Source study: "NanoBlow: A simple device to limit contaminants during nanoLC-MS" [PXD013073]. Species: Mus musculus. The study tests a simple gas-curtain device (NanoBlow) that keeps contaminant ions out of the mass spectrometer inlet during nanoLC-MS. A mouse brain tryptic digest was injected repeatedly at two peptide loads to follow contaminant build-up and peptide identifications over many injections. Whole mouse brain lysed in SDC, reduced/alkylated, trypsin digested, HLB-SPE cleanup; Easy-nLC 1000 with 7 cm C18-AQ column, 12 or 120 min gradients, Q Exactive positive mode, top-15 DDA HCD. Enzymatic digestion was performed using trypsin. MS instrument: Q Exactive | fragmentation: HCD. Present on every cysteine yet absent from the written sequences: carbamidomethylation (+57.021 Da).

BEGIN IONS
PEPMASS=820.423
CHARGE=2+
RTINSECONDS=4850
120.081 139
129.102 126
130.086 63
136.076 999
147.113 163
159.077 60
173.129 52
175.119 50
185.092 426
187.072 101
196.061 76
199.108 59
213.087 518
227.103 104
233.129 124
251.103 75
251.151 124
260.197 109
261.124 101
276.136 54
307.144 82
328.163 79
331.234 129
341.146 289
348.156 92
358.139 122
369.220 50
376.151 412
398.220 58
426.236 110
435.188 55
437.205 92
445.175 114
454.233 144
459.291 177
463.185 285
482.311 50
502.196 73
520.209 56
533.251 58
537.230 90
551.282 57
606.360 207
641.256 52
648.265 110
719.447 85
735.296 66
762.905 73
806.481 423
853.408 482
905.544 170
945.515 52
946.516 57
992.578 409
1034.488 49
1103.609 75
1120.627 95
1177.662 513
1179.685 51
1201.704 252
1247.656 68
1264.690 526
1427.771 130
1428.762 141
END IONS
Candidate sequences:
1) DPYSGQSVSLFQALK - 99%
Modified residues: none
Explained intensity: 73%
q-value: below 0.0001
Source protein: Plectin (Plec, Q9QXS1)
Residues whose order the peaks leave open: none
Interpreted peaks: 120.08 imm F, 129.10 y1-H2O, 130.09 y1-NH3, 136.08 imm Y, 147.11 y1, 185.09 a2, 213.09 b2, 233.13 int PY-CO, 251.10 int YS, 260.20 y2, 261.12 int PY, 276.14 int FQ, 331.23 y3, 348.16 a3, 358.14 b3-H2O, 376.15 b3, 435.19 a4, 445.18 b4-H2O, 459.29 y4, 463.19 b4, 502.20 b5-H2O, 520.21 b5, 606.36 y5, 648.27 b6, 719.45 y6, 735.30 b7, 762.91 y14²⁺, 806.48 y7, 905.54 y8, 992.58 y9, 1034.49 b10, 1103.61 y10-NH3, 1120.63 y10, 1177.66 y11, 1247.66 y12-NH3, 1264.69 y12, 1427.77 y13, 1428.76 y13+i